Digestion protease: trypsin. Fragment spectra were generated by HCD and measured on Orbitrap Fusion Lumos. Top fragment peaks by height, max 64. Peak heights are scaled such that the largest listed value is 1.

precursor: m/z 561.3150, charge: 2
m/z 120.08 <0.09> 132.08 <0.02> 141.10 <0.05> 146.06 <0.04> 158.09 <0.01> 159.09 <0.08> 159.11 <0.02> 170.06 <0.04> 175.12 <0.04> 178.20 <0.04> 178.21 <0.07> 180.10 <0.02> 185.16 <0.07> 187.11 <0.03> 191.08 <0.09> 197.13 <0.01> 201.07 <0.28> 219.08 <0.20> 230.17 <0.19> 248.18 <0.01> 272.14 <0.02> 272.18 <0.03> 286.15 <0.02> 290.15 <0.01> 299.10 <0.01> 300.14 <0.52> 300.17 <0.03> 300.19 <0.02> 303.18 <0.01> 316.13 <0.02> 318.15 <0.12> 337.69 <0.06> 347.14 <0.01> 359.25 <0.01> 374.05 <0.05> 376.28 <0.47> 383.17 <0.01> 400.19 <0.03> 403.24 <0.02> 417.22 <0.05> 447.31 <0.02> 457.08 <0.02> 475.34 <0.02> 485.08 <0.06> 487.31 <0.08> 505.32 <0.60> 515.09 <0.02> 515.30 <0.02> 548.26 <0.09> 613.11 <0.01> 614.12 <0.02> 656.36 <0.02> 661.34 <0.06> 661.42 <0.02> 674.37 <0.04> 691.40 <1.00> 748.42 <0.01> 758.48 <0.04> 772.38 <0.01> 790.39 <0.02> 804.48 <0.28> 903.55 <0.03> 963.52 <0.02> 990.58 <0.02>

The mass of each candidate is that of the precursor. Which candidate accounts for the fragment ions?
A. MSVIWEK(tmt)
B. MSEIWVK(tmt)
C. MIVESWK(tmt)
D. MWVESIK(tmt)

A, namely MSVIWEK(tmt). b and y ion matches: 8 for A, 6 for B, 2 for C and 2 for D.

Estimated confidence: high, 99%
Annotated peaks: immonium W = 159.09; SV-CO internal = 159.11; SV internal = 187.11; a2 = 191.08; b2-H2O = 201.07; b2 = 219.08; cleaved tag = 230.17; IW-CO internal = 272.18; a3 = 290.15; b3-H2O = 300.14; IW internal = 300.17; SVI internal = 300.19; WE internal = 316.13; b3 = 318.15; y1-NH3 = 359.25; y1 = 376.28; y2-H2O = 487.31; y2 = 505.32; y3-NH3 = 674.37; y3 = 691.40; y4 = 804.48; y5 = 903.55; y6 = 990.58